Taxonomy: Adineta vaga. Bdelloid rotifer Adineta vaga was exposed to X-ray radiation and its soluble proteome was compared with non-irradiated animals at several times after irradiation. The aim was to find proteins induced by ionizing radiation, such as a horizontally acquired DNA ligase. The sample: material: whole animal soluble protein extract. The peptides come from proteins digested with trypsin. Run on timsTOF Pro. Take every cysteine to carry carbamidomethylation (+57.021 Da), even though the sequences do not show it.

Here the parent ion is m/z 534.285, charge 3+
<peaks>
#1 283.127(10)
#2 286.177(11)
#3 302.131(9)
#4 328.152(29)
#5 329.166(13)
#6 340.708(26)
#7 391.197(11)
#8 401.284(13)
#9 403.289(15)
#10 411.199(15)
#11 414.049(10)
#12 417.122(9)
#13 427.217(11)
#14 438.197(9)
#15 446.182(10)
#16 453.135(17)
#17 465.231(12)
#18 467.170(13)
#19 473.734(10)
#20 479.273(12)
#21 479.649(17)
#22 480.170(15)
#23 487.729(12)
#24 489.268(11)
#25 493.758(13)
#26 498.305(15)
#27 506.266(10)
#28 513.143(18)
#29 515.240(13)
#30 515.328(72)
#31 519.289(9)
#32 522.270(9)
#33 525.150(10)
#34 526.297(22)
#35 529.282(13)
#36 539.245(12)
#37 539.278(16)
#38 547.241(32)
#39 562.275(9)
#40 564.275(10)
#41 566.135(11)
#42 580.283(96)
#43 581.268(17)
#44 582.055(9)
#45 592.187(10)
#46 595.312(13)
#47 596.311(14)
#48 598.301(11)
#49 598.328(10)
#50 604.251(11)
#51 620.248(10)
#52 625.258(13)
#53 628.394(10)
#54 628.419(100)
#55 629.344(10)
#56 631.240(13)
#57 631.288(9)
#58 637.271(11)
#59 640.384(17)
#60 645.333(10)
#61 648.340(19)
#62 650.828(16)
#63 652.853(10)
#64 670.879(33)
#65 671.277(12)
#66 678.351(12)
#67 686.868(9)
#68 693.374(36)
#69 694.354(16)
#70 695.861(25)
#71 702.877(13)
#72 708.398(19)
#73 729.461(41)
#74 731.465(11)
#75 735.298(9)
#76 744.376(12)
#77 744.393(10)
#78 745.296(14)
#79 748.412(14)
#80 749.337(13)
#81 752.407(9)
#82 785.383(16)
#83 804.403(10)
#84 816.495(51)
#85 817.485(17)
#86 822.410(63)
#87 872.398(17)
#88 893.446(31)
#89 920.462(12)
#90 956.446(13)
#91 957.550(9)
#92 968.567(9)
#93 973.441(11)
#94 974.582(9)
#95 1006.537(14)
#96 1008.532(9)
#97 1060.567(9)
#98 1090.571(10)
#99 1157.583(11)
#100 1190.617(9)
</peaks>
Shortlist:
1. PLSKDDESTLNLIR	fairly high, 90%
Elemental formula: C68H117N19O25; Calculated monoisotopic mass: 1599.8468 Da; Bond coverage: 8 of 13; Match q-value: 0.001; Measured neutral mass: 1599.833 Da; Stretches of unproven order: S3-D5, D6-E7, L12-R14
Fragment annotation: [(401.28, "y3"), (498.31, "y4-17"), (515.33, "y4"), (522.27, "y9-17^2"), (628.42, "y5"), (648.34, "b12-18^2"), (686.87, "y12-18^2"), (695.86, "y12^2"), (729.46, "y6"), (752.41, "y13^2"), (785.38, "b7"), (816.50, "y7"), (872.40, "b8"), (973.44, "b9"), (1060.57, "y9"), (1157.58, "y10-18")]